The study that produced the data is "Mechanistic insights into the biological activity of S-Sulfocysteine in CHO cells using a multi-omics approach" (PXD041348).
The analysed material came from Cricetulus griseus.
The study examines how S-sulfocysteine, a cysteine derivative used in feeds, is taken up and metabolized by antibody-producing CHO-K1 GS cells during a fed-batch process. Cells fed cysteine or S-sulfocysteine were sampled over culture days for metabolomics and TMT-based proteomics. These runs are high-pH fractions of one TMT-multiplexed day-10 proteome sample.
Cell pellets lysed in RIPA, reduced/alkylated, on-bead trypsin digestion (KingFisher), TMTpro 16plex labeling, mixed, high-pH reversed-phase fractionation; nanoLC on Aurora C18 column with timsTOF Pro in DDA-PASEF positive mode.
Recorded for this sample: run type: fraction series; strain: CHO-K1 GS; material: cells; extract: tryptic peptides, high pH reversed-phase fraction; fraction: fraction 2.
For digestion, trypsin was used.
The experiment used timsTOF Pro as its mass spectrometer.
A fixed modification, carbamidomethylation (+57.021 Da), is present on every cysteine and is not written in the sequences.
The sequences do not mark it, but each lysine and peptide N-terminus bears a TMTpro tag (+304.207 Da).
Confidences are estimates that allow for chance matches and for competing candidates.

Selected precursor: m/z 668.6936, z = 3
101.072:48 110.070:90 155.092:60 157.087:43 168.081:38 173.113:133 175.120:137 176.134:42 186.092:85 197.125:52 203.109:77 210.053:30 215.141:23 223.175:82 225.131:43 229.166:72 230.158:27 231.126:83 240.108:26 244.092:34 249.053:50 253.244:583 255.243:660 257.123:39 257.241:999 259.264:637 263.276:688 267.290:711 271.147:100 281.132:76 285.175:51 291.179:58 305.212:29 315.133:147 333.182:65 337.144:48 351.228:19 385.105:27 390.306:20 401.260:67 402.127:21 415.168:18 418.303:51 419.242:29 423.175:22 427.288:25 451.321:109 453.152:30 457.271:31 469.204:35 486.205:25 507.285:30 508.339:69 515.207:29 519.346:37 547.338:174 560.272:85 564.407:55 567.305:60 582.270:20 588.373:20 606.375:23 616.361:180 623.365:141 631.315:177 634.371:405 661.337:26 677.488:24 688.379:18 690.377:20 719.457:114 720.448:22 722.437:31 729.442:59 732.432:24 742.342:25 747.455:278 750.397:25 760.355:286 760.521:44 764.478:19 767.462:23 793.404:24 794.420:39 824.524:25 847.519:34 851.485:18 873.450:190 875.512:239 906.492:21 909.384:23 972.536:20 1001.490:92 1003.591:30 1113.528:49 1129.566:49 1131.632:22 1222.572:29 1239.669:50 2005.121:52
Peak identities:
y1 +R 175.120
y5 560.272
y6 +A 631.315
y7 +E 760.355
y8 +L 873.450
y9 +Q 1001.490
y10 +Q 1129.566
b1 +L 418.303
b2 +E 547.338
b3 +S 634.371
b4 +L 747.455
b5 +Q 875.512
b6 +Q 1003.591
b7 +Q 1131.632
y7-H2O 742.342
b3-H2O 616.361
b4-H2O 729.442
a1 390.306
a2 519.346
a3 606.375
a4 719.457
a5 847.519
internal AAN 257.123
Imm-Q 101.072
whole tag 305.212
Best hit: LESLQQQLEAANEAR
Probability correct: 99%
Mods: only the fixed ones
Calculated mass: 2003.0608 Da
Error: -0.9 ppm
Bond coverage: 11 of 14
Residues whose order the peaks leave open: A11-A14